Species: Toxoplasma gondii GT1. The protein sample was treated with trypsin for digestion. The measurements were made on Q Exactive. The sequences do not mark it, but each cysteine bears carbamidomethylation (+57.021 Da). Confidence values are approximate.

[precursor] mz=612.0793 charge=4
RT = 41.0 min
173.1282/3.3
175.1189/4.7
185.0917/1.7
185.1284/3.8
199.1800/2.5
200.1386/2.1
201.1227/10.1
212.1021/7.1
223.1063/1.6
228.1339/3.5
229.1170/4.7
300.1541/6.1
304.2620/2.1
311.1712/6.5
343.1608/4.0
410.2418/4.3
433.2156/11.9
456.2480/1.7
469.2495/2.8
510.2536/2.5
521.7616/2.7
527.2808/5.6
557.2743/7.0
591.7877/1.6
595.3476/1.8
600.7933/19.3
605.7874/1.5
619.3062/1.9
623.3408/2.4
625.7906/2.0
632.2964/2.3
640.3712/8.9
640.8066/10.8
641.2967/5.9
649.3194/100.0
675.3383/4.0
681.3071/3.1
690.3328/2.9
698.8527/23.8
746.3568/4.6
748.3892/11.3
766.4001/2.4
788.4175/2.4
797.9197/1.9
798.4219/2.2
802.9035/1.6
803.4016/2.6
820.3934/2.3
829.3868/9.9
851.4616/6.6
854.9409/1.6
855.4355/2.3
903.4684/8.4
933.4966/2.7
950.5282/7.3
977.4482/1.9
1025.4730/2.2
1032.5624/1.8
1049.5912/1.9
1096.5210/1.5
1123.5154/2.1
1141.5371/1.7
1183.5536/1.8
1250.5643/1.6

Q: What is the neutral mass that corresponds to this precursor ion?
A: Mass (neutral) 2444.288 Da, computed as (m/z − 1.00728) × 4.

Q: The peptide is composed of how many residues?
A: Residues: 23.

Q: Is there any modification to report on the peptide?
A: No.

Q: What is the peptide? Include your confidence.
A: ALDINLPNVVVPSAGRPSNNQNR
P(correct): 99%

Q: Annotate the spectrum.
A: {"y(1)": 175.1189, "y(7)": 829.3868, "y(9)^2": 521.7616, "y(10)^2": 557.2743, "y(11)^2": 600.7933, "y(12)^2": 649.3194, "y(12)^3": 433.2156, "y(13)^2": 698.8527, "y(14)^2": 748.3892, "y(15)^2": 797.9197, "y(16)^2": 854.9409, "y(17)^2": 903.4684, "b(2)": 185.1284, "b(3)": 300.1541, "b(5)": 527.2808, "b(6)": 640.3712, "b(8)": 851.4616, "b(9)": 950.5282, "b(10)": 1049.5912, "y(9)-17": 1025.4730, "y(10)-17": 1096.5210, "y(11)-17": 1183.5536, "y(11)-18^2": 591.7877, "y(12)-17^2": 640.8066, "y(13)-17^2": 690.3328, "b(5)-17": 510.2536, "b(6)-17": 623.3408, "b(9)-17": 933.4966, "b(10)-17": 1032.5624, "int PS": 185.0917, "int IN-28": 200.1386, "int LD-28": 201.1227, "int PN": 212.1021, "int IN": 228.1339, "int LD": 229.1170, "int PNV": 311.1712, "int DIN": 343.1608, "int PNVV": 410.2418, "int PSAGR": 469.2495, "y(15)^2 13C": 798.4219, "y(16)^2 13C": 855.4355}